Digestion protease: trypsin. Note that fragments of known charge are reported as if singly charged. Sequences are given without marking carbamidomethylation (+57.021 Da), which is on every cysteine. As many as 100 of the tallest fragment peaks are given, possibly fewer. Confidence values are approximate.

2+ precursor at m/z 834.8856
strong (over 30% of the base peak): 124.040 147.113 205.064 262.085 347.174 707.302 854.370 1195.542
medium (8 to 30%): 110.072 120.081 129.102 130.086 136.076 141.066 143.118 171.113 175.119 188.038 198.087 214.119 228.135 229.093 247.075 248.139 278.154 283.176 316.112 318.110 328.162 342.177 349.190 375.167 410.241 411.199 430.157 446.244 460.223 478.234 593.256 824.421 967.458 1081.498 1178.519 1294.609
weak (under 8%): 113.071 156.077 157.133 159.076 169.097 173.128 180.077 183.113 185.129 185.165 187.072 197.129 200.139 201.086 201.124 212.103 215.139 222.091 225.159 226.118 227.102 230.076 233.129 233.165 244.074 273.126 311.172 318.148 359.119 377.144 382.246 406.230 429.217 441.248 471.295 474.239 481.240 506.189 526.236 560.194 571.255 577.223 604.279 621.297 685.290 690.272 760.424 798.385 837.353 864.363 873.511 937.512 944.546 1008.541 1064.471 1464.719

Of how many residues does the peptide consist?
15 residues long.

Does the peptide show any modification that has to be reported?
Yes, record oxidation on M2.

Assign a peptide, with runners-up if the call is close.
GM[Oxidation]GLVNNIFNDEAMK
Confidence: 99%

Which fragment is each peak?
imm(F) 120.081
y1-H2O 129.102
y1-NH3 130.086
b2-CH4SO 141.066
internal GL-CO 143.118
y1 147.113
internal GL 171.113
b3-CH4SO 198.087
internal NI-CO 200.139
internal EA 201.086
b2 205.064
internal VN 214.119
internal NI 228.135
internal NN 229.093
internal ND 230.076
b3-H2O 244.074
b3 262.085
y2 278.154
b4-CH4SO 311.172
internal DEA 316.112
internal M[Oxidation]GL 318.148
internal VNN 328.162
internal NNI 342.177
a4 347.174
y3 349.190
internal NDE 359.119
b4 375.167
internal FND 377.144
b5-CH4SO 410.241
internal NDEA 430.157
internal LVNN 441.248
a5 446.244
y4-H2O 460.223
b5 474.239
y4 478.234
internal FNDE 506.189
b6-NH3 571.255
y5 593.256
y6-NH3 690.272
y6 707.302
b8-NH3 798.385
y7 854.370
y8 967.458
y9-NH3 1064.471
y9 1081.498
y10-NH3 1178.519
y10 1195.542
y11 1294.609
y13 1464.719